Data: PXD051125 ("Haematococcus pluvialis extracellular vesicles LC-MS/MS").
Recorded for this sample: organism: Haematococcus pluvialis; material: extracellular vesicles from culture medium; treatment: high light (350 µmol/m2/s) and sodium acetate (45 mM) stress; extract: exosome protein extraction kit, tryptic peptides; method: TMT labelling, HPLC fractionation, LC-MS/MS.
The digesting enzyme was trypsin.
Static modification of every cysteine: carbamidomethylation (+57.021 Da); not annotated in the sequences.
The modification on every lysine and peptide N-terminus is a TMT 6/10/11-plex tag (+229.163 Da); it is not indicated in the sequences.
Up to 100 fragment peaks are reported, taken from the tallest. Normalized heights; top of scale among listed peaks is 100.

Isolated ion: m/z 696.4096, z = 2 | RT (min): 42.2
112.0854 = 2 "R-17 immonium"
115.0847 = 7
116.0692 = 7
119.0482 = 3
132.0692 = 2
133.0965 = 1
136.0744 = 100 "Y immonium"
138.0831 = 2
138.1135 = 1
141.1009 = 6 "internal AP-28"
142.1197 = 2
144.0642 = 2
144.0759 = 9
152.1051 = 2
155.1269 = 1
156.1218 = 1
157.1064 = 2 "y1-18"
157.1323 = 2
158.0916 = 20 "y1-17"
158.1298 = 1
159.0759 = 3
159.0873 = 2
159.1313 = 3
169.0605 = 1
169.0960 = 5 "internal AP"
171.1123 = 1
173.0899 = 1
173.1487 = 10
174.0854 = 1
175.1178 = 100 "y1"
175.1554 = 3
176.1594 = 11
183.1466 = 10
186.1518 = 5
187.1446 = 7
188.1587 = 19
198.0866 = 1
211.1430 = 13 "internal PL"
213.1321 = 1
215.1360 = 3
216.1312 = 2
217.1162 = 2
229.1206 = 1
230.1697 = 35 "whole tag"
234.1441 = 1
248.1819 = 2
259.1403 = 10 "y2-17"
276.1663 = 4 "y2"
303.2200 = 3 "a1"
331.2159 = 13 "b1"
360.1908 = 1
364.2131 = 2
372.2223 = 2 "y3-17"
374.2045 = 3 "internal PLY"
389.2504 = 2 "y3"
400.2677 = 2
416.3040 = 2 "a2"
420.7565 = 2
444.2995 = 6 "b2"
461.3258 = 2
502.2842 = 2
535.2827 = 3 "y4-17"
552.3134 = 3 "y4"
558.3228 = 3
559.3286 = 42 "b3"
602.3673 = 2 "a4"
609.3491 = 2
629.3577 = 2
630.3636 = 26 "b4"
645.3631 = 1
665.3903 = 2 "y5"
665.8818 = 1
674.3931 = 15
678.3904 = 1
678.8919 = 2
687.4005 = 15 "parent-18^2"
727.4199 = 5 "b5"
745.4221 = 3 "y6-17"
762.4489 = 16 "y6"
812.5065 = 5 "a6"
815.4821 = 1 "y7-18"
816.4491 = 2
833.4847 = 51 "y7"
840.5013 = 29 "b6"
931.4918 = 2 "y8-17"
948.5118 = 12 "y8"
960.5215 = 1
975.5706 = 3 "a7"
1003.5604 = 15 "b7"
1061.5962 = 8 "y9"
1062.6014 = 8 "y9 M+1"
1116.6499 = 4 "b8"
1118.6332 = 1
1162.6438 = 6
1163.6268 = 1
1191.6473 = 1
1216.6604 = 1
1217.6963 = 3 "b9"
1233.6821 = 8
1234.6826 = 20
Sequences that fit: {"TLDAPLYLTR": "99%"}
Modified residues: only the fixed ones
Precursor error: +1.7 ppm
Intensity explained: 73%
Cleavages seen: 9 of 9
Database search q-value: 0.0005
Stretches of unproven order: none